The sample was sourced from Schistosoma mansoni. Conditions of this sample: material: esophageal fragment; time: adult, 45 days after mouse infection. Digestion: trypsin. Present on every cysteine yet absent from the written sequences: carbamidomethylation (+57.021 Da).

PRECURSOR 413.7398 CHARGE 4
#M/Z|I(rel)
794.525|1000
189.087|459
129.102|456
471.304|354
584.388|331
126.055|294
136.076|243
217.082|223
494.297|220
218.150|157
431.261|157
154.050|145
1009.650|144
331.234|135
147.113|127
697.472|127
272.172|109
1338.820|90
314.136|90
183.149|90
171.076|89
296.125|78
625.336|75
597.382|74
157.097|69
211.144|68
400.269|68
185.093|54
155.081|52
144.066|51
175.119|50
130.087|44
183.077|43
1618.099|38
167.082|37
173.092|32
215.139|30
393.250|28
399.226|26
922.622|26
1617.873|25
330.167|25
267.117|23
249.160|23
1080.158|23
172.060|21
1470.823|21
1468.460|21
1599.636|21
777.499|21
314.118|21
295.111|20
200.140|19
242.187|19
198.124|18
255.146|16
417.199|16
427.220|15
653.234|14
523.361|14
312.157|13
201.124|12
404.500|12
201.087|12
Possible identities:
1) SEPSEISKPLIAKPR	0.99
Modifications: none
Bond coverage: 11 of 14
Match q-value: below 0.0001
Precursor neutral mass: 1650.930 Da
Stretches of unproven order: S1-E2, S4-I6
Peak labels: [(157.097, "int(PS-CO)"), (167.082, "int(PS-H2O)"), (175.119, "y1+"), (183.149, "int(PL-CO)"), (185.093, "int(PS)"), (189.087, "a2+"), (200.140, "int(AK)"), (201.124, "int(IS)"), (211.144, "int(PL)"), (217.082, "b2+"), (255.146, "y2-NH3+"), (272.172, "y2+"), (296.125, "b3-H2O+"), (312.157, "int(SEI-H2O)"), (314.136, "b3+"), (330.167, "int(SEI)"), (400.269, "y3+"), (417.199, "int(SEIS)"), (427.220, "int(PSEI)"), (471.304, "y4+"), (523.361, "int(PLIAK)"), (584.388, "y5+"), (697.472, "y6+"), (777.499, "y7-NH3+"), (794.525, "y7+"), (922.622, "y8+"), (1009.650, "y9+"), (1338.820, "y12+")]